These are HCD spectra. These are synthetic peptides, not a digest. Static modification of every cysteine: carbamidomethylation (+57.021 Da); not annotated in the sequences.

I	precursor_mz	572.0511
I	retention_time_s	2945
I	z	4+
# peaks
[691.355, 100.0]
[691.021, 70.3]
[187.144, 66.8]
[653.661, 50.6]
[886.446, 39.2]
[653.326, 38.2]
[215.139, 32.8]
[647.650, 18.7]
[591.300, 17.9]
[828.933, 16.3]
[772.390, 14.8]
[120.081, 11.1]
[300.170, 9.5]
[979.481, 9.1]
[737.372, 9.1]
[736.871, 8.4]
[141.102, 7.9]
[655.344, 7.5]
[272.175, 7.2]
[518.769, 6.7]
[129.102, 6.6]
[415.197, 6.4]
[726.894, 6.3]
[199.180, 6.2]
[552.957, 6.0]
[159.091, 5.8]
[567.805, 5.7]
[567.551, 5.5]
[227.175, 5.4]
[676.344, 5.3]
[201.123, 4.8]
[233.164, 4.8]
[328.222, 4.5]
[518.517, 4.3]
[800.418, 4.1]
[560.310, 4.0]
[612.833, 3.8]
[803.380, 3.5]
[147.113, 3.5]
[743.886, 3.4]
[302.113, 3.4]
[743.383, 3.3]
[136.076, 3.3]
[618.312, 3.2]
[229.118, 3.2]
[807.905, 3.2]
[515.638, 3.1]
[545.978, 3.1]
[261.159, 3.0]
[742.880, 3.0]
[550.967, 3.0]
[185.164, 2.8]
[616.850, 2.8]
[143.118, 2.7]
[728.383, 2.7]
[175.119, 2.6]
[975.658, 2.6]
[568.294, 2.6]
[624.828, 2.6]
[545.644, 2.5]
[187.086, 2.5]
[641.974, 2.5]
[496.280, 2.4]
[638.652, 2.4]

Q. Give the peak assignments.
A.
- 175.119: y1
- 803.380: y6
- 655.344: y10++
- 736.871: y11++
- 772.390: y12++
- 828.933: y13++
- 552.957: y13+++
- 886.446: y14++
- 591.300: y14+++
- 979.481: y15++
- 653.326: y15+++
- 691.021: y16+++
- 518.517: y16++++
- 215.139: b2
- 328.222: b3
- 187.144: a2
- 567.551: parent-H2O++++
- 199.180: internal LL-CO
- 201.123: internal DL-CO
- 227.175: internal LL
- 229.118: internal DL
- 272.175: internal LW-CO
- 300.170: internal LW
- 302.113: internal WD
- 415.197: internal LWD
- 136.076: immonium Y
- 159.091: immonium W
- 518.769: y16++++ isotope
- 567.805: parent-H2O++++ isotope
- 653.661: y15+++ isotope
- 691.355: y16+++ isotope
- 737.372: y11++ isotope

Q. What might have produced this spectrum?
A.
1. TLLWDLAYHQLKANEWQR (confident, 99%)